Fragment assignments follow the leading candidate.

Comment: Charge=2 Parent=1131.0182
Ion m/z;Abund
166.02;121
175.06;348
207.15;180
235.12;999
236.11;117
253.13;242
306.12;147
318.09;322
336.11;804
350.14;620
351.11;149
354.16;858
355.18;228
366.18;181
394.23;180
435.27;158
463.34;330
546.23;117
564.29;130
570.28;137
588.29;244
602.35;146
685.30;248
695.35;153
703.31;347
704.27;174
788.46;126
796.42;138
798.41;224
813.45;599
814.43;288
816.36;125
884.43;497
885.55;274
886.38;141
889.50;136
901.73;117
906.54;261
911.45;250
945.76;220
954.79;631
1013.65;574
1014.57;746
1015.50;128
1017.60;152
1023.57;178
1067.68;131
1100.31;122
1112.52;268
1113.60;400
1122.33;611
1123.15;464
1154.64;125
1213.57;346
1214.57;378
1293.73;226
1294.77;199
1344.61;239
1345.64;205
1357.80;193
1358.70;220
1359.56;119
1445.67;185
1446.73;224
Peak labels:
175.06	y1+
336.11	b3-H2O+
354.16	b3+
355.18	b3+ isotope
570.28	b5-H2O+
588.29	b5+
602.35	y4+
685.30	b6-H2O+
703.31	b6+
704.27	b6+ isotope
788.46	a7+
796.42	y6-NH3+
798.41	b7-H2O+
813.45	y6+
814.43	y6+ isotope
816.36	b7+
884.43	y7+
885.55	y7+ isotope
889.50	a8+
954.79	y16++
1013.65	y8+
1112.52	y9+
1122.33	p-H2O++
1213.57	y10+
1344.61	y11+
1345.64	y11+ isotope
1445.67	y12+
Sequences that fit:
1) ESHPHDITMTVEAPNYYTR, probability 0.99
Modifications: none; Elemental formula: C98H145N27O33S; Monoisotopic mass: 2260.0219 Da; Mass error: -0.0 ppm; Bond coverage: 12 of 18; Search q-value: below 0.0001; Species: Mycolicibacterium smegmatis; Neutral mass: 2260.022 Da; Residues the ladder does not order: E1-H3, P4-H5, P14-N15, Y16-T18

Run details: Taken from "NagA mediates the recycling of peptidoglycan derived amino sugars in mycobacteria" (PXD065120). organism=Mycolicibacterium smegmatis. Enzyme used for proteolysis: trypsin. Measured on Orbitrap Fusion. The fragment scans are low resolution (about ±0.5 m/z).